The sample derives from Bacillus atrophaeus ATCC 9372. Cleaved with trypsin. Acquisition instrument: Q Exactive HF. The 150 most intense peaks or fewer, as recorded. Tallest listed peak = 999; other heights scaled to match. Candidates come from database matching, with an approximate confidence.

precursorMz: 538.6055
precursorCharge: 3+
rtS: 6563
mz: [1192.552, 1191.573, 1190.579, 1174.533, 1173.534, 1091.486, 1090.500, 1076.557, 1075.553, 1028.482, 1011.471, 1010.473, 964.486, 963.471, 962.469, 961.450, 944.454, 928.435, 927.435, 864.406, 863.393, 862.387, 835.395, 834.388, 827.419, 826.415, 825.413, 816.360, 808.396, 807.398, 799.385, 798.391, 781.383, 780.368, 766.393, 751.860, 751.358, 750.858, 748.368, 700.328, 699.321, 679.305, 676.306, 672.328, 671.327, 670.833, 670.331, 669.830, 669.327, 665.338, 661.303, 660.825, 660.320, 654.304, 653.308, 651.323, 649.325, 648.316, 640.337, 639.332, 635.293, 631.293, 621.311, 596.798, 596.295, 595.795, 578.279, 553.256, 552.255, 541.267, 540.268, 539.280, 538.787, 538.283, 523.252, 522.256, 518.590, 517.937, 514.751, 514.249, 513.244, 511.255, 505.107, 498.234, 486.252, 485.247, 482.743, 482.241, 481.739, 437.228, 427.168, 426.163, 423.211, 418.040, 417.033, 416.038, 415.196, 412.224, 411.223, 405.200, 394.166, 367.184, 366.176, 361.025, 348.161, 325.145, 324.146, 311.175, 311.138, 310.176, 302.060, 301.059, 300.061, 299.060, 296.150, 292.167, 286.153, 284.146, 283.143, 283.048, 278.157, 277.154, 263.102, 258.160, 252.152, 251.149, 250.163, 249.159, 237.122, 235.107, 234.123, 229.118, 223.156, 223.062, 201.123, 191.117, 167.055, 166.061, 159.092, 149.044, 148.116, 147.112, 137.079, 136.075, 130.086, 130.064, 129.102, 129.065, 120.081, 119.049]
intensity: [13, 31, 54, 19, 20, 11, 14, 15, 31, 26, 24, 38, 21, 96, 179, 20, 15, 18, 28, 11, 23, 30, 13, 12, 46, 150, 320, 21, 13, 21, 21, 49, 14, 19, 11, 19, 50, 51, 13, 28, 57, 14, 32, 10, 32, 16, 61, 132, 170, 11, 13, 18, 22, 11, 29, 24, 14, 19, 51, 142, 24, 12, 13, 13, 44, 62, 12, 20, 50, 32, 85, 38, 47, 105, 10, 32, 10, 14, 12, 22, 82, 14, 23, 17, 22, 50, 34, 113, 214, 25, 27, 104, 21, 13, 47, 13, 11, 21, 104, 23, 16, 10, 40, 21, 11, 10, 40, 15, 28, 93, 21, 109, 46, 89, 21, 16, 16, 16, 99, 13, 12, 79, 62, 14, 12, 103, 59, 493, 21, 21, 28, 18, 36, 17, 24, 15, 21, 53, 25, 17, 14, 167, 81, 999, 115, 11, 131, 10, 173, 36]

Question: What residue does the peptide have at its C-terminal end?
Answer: Residue: lysine (K).

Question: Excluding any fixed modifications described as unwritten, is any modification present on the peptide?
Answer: The answer is no.

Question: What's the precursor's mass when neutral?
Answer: The value is 1612.795 Da, the product of (m/z − 1.00728) and 3.

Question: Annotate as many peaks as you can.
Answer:
147.112  y1
310.176  y2
411.223  y3
540.268  y4
639.332  y5
825.413  y6
962.469  y7
481.739  y7++
1075.553  y8
1190.579  y9
595.795  y9++
669.327  y10++
750.858  y11++
277.154  b2
129.102  y1-H2O
130.086  y1-NH3
292.167  y2-H2O
522.256  y4-H2O
807.398  y6-H2O
944.454  y7-H2O
660.320  y10-H2O++
249.159  a2
201.123  internal DI-CO
223.156  internal IH-CO
229.118  internal DI
235.107  internal FD-CO
251.149  internal IH
258.160  internal WV-CO
263.102  internal FD
283.143  internal YF-CO
286.153  internal WV
296.150  internal HW-CO
311.138  internal YF
324.146  internal HW
366.176  internal DIH
415.196  internal WVE
423.211  internal HWV
426.163  internal YFD
437.228  internal IHW
513.244  internal FDIH
552.255  internal DIHW
120.081  imm(F)
136.075  imm(Y)
159.092  imm(W)
137.079  imm(Y) M+1
148.116  y1 M+1
250.163  a2 M+1
252.152  internal IH M+1
278.157  b2 M+1
284.146  internal YF-CO M+1
412.224  y3 M+1
427.168  internal YFD M+1
482.241  y7++ M+1
482.743  y7++ M+2
514.249  internal FDIH M+1
541.267  y4 M+1
553.256  internal DIHW M+1
596.295  y9++ M+1
596.798  y9++ M+2
640.337  y5 M+1
660.825  y10-H2O++ M+1
669.830  y10++ M+1
670.331  y10++ M+2
670.833  y10++ M+3
751.358  y11++ M+1
751.860  y11++ M+2
808.396  y6-H2O M+1
826.415  y6 M+1
827.419  y6 M+2
963.471  y7 M+1
1076.557  y8 M+1
1191.573  y9 M+1

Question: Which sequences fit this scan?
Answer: LYFDIHWVETYK
Estimated probability: 99%

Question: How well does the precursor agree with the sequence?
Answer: A theoretical m/z of 538.6048 puts the error at +1.3 ppm.

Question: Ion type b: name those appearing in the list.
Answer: b2.

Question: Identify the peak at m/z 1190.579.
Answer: m/z: 1190.579 | Ion: y9 | Description: the last 9 residues (DIHWVETYK), charge 1+